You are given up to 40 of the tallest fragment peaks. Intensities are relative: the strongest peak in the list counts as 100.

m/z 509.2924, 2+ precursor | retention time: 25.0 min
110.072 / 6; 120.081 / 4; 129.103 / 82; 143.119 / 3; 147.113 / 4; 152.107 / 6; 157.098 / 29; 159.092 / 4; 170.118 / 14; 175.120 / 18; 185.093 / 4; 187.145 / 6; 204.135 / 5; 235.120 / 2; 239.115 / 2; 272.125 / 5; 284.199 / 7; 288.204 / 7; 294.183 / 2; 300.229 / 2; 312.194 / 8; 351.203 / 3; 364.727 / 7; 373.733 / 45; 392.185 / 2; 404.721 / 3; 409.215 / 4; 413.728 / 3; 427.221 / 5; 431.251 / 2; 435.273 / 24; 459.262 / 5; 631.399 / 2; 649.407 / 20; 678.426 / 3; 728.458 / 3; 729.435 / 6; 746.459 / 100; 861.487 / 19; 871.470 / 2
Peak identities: imm(F) 120.081 | a(2) 129.103 | b(2) 157.098 | y(1) 175.120 | b(3) 272.125 | internal PK(hib)-28 284.199 | y(2) 288.204 | internal PK(hib) 312.194 | y(5)^2+ 373.733 | internal DPK(hib) 427.221 | y(6)^2+ 431.251 | y(3) 435.273 | internal PK(hib)F 459.262 | y(4)-18 631.399 | y(4) 649.407 | y(5)-17 729.435 | y(5) 746.459 | y(6) 861.487
Best hit: GVDPK(hib)FLR 90%
Mods: hydroxyisobutyrylation on K5; Theoretical neutral mass: 1016.5655 Da; Precursor error: +4.7 ppm; Explained intensity: 81%; Bonds covered: 6 of 7; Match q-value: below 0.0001; Precursor neutral mass: 1016.570 Da; Order not shown by the fragments: G1-V2

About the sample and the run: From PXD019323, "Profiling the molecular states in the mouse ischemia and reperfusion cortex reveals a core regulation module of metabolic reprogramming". Source species: Mus musculus. Cleavage enzyme: trypsin. MS/MS on Q Exactive Plus, fragmentation by HCD.